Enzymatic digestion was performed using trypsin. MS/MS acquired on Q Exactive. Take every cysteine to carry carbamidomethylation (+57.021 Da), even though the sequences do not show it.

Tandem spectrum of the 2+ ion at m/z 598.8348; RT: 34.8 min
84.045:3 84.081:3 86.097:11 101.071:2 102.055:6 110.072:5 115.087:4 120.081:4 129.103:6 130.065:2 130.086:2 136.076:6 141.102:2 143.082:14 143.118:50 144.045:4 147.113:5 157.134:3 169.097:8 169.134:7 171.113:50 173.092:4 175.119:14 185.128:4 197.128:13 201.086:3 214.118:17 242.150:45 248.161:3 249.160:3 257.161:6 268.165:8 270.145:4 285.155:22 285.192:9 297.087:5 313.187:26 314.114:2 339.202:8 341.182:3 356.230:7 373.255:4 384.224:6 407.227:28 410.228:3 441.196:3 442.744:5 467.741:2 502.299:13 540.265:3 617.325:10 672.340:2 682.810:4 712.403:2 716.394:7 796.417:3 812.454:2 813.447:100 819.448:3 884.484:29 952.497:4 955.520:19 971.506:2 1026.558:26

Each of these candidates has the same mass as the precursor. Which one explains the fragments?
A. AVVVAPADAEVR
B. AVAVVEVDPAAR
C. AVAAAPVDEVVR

C, i.e. AVAAAPVDEVVR. Matched b and y fragment ions: 3 for A, 5 for B and 15 for C.

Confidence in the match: almost certain, 99%
Annotated peaks: immonium E-H2O at 84.045 | immonium E at 102.055 | int(AA-CO) at 115.087 | int(AP-CO) at 141.102 | int(AA) at 143.082 | a2 at 143.118 | int(AP) at 169.097 | int(PV-CO) at 169.134 | b2 at 171.113 | y1 at 175.119 | int(PV) at 197.128 | int(AAA) at 214.118 | b3 at 242.150 | y2-NH3 at 257.161 | int(APV) at 268.165 | a4 at 285.192 | b4 at 313.187 | int(AAPV) at 339.202 | y3-NH3 at 356.230 | y3 at 373.255 | b5 at 384.224 | y7++ at 407.227 | int(PVDE) at 441.196 | y8++ at 442.744 | y4 at 502.299 | int(PVDEV) at 540.265 | y5 at 617.325 | y6 at 716.394 | y7-NH3 at 796.417 | y7 at 813.447 | y8 at 884.484 | y9 at 955.520 | y10 at 1026.558